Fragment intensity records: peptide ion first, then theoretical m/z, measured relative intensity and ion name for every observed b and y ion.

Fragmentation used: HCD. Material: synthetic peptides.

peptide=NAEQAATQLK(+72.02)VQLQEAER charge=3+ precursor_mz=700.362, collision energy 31
175.119	393	y1+
186.087	596	b2+
304.162	173	y2+
315.130	334	b3+
375.199	247	y3+
443.188	108	b4+
486.759	9	y8++
504.241	423	y4+
514.226	209	b5+
564.288	96	b10++
585.263	212	b6+
586.817	66	y9++
613.822	24	b11++
632.300	605	y5+
643.359	36	y10++
686.310	108	b7+
745.384	536	y6+
814.369	152	b8+
873.442	999	y7+
892.979	37	y15++
927.453	236	b9+
957.500	27	y16++
972.511	995	y8+
1127.569	78	b10+
1172.627	272	y9+
1226.638	20	b11+
1285.711	206	y10+
1354.696	11	b12+
1413.770	14	y11+
1467.780	6	b13+
1585.854	35	y13+

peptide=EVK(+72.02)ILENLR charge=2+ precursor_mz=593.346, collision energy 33
175.119	161	y1+
229.118	49	b2+
288.203	52	y2+
402.246	146	y3+
429.234	122	b3+
479.290	69	y7++
531.289	320	y4+
542.318	11	b4+
644.373	999	y5+
757.457	869	y6+
957.573	409	y7+

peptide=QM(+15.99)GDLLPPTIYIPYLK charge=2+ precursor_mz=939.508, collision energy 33
147.113	68	y1+
260.197	131	y2+
276.101	79	b2+
333.123	14	b3+
423.260	43	y3+
448.150	78	b4+
520.313	751	y4+
561.234	123	b5+
602.852	114	y10++
633.397	100	y5+
674.318	78	b6+
796.460	84	y6+
868.423	12	b8+
909.544	30	y7+
969.471	12	b9+
1010.592	40	y8+
1082.555	10	b10+
1107.645	88	y9+
1204.698	999	y10+
1245.618	14	b11+
1317.782	61	y11+
1430.866	20	y12+
1602.914	22	y14+

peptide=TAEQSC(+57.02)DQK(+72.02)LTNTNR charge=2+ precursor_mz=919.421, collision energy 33
173.092	422	b2+
175.119	234	y1+
289.162	181	y2+
302.135	221	b3+
390.210	252	y3+
430.193	73	b4+
504.252	449	y4+
517.225	52	b5+
605.300	999	y5+
718.384	814	y6+
918.500	485	y7+
1046.559	414	y8+
1161.586	401	y9+
1448.632	97	b12+

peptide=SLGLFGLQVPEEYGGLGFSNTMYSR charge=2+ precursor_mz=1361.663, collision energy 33
175.119	62	y1+
201.123	64	b2+
258.145	135	b3+
262.151	30	y2+
371.229	62	b4+
425.214	40	y3+
518.297	25	b5+
556.255	32	y4+
575.319	66	b6+
657.302	23	y5+
688.403	32	b7+
816.461	52	b8+
858.377	99	y7+
915.530	67	b9+
1005.446	43	y8+
1062.467	152	y9+
1175.551	32	y10+
1232.573	64	y11+
1289.594	192	y12+
1452.658	155	y13+
1581.700	106	y14+
1710.743	31	y15+
1807.796	999	y16+
1906.864	145	y17+